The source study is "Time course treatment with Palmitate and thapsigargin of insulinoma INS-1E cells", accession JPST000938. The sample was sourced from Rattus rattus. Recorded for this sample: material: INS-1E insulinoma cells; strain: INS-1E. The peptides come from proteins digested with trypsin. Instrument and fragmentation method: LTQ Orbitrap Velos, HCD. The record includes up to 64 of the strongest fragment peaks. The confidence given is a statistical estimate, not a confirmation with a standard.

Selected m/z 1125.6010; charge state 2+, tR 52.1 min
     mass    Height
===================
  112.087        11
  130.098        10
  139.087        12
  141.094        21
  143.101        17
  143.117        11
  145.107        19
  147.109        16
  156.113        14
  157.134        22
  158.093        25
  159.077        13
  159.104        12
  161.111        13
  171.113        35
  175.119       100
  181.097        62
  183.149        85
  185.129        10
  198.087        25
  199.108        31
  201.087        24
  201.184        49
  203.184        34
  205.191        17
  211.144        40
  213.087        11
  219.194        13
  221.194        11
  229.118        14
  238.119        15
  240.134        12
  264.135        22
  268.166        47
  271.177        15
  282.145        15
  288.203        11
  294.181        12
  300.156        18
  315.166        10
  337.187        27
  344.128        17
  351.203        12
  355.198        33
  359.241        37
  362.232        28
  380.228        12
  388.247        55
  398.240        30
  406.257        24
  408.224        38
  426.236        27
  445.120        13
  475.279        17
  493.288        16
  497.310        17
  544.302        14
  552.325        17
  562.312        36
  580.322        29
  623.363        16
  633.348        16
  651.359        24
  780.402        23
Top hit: (itraq8)-TSSAEM(ox)PTIPLGSAVEAIR
Confidence: 0.90
Molecular formula: C89[13C]7H164N25[15N]O33S
Calculated mass: 2249.1880 Da
Error: -0.2 ppm
Explained intensity: 37%
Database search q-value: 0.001
Order not fixed by the main ion series: M6-E16
Fragment assignments:
mz,ion
175.12,y1 +R
288.20,y2 +I
359.24,y3 +A
406.26,b1 +(itraq8)-T
493.29,b2 +S
580.32,b3 +S
651.36,b4 +A
780.40,b5 +E
158.09,y1-NH3
271.18,y2-NH3
475.28,b2-H2O
562.31,b3-H2O
633.35,b4-H2O
552.33,a3
623.36,a4
268.17,int(PLG)
282.15,int(AVE-H2O)
300.16,int(AVE)
315.17,int(GSAV)
355.20,int(PLGS)
426.24,int(PLGSA)
112.09,imm. R-NH3